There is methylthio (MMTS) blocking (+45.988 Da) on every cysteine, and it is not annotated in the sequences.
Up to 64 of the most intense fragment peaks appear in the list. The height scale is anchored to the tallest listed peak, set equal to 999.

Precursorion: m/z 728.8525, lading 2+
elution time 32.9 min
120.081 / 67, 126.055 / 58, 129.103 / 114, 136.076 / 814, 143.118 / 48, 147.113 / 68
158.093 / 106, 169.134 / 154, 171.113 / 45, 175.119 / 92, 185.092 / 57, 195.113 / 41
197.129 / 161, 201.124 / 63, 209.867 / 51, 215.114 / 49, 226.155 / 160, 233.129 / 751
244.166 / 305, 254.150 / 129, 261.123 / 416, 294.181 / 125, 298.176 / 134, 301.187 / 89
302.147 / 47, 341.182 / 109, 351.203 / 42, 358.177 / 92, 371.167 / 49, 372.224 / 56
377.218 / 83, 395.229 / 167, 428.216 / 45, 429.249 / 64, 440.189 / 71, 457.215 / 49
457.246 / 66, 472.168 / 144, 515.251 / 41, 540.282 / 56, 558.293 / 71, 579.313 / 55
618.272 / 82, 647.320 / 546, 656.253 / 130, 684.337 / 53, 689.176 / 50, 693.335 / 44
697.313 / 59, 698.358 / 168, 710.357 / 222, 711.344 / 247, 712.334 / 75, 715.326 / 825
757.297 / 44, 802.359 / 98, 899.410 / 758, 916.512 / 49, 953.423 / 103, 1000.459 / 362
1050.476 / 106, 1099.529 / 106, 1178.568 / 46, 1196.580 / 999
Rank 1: YPPVTPSPPCQPK
ID confidence: 0.99
Mods: only the fixed ones; Chemical formula: C66H101N15O18S2; Calculated mass: 1455.6890 Da; Precursor mass error: +1.0 ppm; Matched intensity: 76%; Precursor neutral mass: 1455.690 Da
Assignments:
120.081 / 67 n/a, 126.055 / 58 n/a, 129.103 / 114 y1-H2O, 136.076 / 814 Imm-Y, 143.118 / 48 n/a, 147.113 / 68 y1
158.093 / 106 n/a, 169.134 / 154 internal PV-CO, 171.113 / 45 n/a, 175.119 / 92 n/a, 185.092 / 57 internal PS, 195.113 / 41 internal PP
197.129 / 161 internal PV, 201.124 / 63 internal VT, 209.867 / 51 n/a, 215.114 / 49 n/a, 226.155 / 160 y2-H2O, 233.129 / 751 a2
244.166 / 305 y2, 254.150 / 129 n/a, 261.123 / 416 b2, 294.181 / 125 internal PPV, 298.176 / 134 internal PVT, 301.187 / 89 n/a
302.147 / 47 n/a, 341.182 / 109 n/a, 351.203 / 42 n/a, 358.177 / 92 b3, 371.167 / 49 n/a, 372.224 / 56 y3
377.218 / 83 n/a, 395.229 / 167 internal PPVT, 428.216 / 45 n/a, 429.249 / 64 a4, 440.189 / 71 n/a, 457.215 / 49 n/a
457.246 / 66 b4, 472.168 / 144 internal PPCQ, 515.251 / 41 n/a, 540.282 / 56 b5-H2O, 558.293 / 71 b5, 579.313 / 55 internal PPVTPS
618.272 / 82 y5, 647.320 / 546 y12++, 656.253 / 130 internal PSPPCQ, 684.337 / 53 n/a, 689.176 / 50 n/a, 693.335 / 44 n/a
697.313 / 59 n/a, 698.358 / 168 n/a, 710.357 / 222 n/a, 711.344 / 247 n/a, 712.334 / 75 n/a, 715.326 / 825 y6
757.297 / 44 n/a, 802.359 / 98 y7, 899.410 / 758 y8, 916.512 / 49 n/a, 953.423 / 103 n/a, 1000.459 / 362 y9
1050.476 / 106 n/a, 1099.529 / 106 y10, 1178.568 / 46 y11-H2O, 1196.580 / 999 y11

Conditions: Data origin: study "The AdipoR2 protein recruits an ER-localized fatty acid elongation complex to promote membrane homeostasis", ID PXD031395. Organisms in this study: Caenorhabditis elegans and Homo sapiens. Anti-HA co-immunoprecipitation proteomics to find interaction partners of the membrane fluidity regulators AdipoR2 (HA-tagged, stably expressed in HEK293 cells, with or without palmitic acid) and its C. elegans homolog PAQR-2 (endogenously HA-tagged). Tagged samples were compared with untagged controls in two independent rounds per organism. Enzymatic digestion was performed using trypsin. Spectra were acquired by HCD fragmentation.